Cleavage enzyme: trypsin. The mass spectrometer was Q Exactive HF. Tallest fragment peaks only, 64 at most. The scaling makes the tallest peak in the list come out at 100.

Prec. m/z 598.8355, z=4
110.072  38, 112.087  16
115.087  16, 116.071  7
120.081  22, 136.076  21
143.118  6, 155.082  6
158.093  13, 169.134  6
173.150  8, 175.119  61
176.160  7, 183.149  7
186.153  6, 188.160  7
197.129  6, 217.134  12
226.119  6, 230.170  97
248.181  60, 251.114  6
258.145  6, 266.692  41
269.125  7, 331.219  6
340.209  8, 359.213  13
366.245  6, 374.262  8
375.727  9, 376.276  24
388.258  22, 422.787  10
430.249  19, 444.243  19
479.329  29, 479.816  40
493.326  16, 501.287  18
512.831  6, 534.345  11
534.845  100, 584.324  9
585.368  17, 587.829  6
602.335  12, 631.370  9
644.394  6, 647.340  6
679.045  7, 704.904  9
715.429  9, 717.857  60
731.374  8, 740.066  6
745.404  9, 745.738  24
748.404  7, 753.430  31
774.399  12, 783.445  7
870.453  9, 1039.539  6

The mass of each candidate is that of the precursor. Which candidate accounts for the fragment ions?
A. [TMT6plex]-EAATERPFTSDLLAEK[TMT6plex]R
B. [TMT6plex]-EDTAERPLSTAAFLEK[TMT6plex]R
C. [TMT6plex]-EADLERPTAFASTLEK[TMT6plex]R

Candidate A, [TMT6plex]-EAATERPFTSDLLAEK[TMT6plex]R. Looking at matched b and y ions, we get 14 for A, 5 for B and 6 for C.

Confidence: high
Labelled peaks:
112.087 → imm(R-NH3)
120.081 → imm(F)
158.093 → y1-NH3
175.119 → y1
230.170 → tag ion
266.692 → y2 2+
359.213 → b1
430.249 → b2
444.243 → b6 2+
479.816 → y6 2+
501.287 → b3
584.324 → b4-H2O
602.335 → b4
631.370 → y9 2+
644.394 → y3-NH3
704.904 → y10 2+
715.429 → y4-NH3
717.857 → b11 2+
731.374 → b5
753.430 → y11 2+
774.399 → b12 2+
870.453 → b6-NH3